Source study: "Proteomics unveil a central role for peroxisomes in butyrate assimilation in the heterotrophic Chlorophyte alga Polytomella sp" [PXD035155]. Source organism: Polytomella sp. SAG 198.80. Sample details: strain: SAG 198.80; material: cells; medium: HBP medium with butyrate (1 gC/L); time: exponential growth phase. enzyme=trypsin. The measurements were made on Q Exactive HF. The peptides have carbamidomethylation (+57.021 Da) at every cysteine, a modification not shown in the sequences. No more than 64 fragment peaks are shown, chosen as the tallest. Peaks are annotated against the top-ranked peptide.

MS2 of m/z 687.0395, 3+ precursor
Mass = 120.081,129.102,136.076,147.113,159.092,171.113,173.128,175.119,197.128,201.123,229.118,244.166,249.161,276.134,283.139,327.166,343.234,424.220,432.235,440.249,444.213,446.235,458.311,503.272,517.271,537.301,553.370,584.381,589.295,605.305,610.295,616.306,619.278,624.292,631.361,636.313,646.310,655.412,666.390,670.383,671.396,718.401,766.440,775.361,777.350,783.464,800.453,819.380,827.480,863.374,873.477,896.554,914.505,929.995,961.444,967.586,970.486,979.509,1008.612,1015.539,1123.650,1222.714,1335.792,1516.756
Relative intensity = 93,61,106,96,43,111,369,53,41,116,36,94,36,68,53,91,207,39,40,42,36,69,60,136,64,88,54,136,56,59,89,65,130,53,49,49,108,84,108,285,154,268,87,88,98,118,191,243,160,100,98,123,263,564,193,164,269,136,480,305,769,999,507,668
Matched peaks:
y1 +K: 147.113
y3 +PV: 343.234
y5 +PL: 553.370
y9: 1008.612
y10 +D: 1123.650
y11 +V: 1222.714
y12 +L: 1335.792
y14 2+ +YT: 800.453
y17 2+ +GSD: 929.995
b2 +SL: 201.123
y1-H2O: 129.102
b4-H2O: 327.166
b8-H2O: 819.380
a2: 173.128
int LG: 171.113
int PV: 197.128
imm. Y: 136.076
Peptide call: SLGSDYTLVDGERLPLPVK
Assignment confidence: secure
Alternative assignments: n/a
Precursor error: -1.5 ppm; Explained intensity: 47%; Backbone bonds with an ion: 9 of 18; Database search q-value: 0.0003; From protein: Beta'-coat protein (PPAR00522_LOCUS19012, A0A7S0VFA5); Measured neutral mass: 2058.097 Da; Residues the ladder does not order: S1-L2, G3-D5, Y6-T7, G11-L14, P15-L16, P17-V18
Further peaks fit a co-eluting peptide: AFGMAIQAPLAGVK (2+, m/z 687.39): b3 276.134, y7 655.412, y9 896.554, y10 967.586